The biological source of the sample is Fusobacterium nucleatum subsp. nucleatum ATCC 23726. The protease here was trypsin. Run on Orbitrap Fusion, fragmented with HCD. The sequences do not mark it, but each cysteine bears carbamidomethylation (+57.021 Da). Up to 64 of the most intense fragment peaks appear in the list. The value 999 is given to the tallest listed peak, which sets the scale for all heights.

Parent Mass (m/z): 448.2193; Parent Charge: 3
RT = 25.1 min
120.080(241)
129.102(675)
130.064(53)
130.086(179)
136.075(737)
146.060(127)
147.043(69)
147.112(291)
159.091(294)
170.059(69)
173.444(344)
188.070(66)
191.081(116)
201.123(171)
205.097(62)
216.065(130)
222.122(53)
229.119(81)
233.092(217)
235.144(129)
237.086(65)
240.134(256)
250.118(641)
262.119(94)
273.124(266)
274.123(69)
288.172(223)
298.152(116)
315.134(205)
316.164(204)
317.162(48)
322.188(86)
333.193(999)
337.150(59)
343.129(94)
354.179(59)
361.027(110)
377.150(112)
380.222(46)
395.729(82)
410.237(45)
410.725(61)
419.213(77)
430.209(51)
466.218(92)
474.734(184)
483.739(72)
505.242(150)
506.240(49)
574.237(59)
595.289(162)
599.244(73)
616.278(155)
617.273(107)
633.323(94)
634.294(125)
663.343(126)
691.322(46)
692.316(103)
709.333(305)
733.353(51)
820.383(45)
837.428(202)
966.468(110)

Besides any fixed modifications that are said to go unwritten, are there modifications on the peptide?
The answer is no.

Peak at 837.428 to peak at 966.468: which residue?
gap=129.040; residue=glutamate (E); residue mass=129.043

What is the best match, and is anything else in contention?
NYVEKNFDWK [0.99]

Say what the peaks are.
* 333.193 = y2
* 136.075 = Y immonium
* 129.102 = y1-H2O
* 250.118 = a2
* 709.333 = y5
* 159.091 = W immonium
* 147.112 = y1
* 120.080 = F immonium
* 316.164 = y2-NH3
* 837.428 = y6
* 474.734 = y7-H2O++
* 130.086 = y1-NH3
* 201.123 = int VE-CO
* 595.289 = y4
* 505.242 = int KNFD
* 298.152 = y4++
* 377.150 = int NFD
* 966.468 = y7
* 262.119 = int NF
* 229.119 = int VE
* 419.213 = y6++
* 483.739 = y7++
* 430.209 = y3-H2O
* 691.322 = y5-H2O

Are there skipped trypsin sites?
After K5; 1 in total.

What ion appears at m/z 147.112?
The ion y1 accounts for m/z 147.112: the last residue (K), charge 1+.